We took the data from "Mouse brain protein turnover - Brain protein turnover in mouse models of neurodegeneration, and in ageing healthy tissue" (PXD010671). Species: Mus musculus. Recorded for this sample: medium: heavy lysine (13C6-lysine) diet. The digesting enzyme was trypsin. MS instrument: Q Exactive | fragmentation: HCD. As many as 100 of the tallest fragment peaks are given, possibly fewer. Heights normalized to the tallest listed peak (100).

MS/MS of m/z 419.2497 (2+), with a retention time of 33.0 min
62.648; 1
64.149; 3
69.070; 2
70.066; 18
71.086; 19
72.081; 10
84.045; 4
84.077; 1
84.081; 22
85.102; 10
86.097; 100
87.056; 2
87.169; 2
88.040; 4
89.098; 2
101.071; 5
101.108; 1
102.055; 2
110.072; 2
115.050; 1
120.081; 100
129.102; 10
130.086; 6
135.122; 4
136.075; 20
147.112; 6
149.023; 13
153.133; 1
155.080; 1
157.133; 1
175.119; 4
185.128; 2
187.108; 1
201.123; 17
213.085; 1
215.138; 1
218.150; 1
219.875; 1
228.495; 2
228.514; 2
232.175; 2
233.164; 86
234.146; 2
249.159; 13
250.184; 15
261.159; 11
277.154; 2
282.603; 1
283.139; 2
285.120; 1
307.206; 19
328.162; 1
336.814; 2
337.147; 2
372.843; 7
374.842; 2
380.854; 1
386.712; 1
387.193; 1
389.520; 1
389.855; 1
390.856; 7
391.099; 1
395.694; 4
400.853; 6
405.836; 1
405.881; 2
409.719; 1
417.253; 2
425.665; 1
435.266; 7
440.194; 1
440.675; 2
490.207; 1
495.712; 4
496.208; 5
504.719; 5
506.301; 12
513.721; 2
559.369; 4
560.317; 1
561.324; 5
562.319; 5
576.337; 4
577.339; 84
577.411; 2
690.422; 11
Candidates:
* FIAAQGPK(+6.02) - very high, 99%
Precursor mass error: -0.4 ppm | Explained intensity: 64% | Backbone bonds with an ion: 7 of 7 | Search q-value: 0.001 | Residues the ladder does not order: none
Identified fragments:
153.133: y1 +K(+6.02)
250.184: y2 +P
307.206: y3 +G
435.266: y4 +Q
506.301: y5 +A
577.339: y6 +A
690.422: y7 +I
261.159: b2 +FI
135.122: y1-H2O
232.175: y2-H2O
417.253: y4-H2O
560.317: y6-NH3
233.164: a2
155.080: internal GP
157.133: internal IA-CO
185.128: internal IA
283.139: internal QGP
328.162: internal AAQG
70.066: imm P
84.045: imm Q-NH3
86.097: imm L/I
101.071: imm Q
120.081: imm F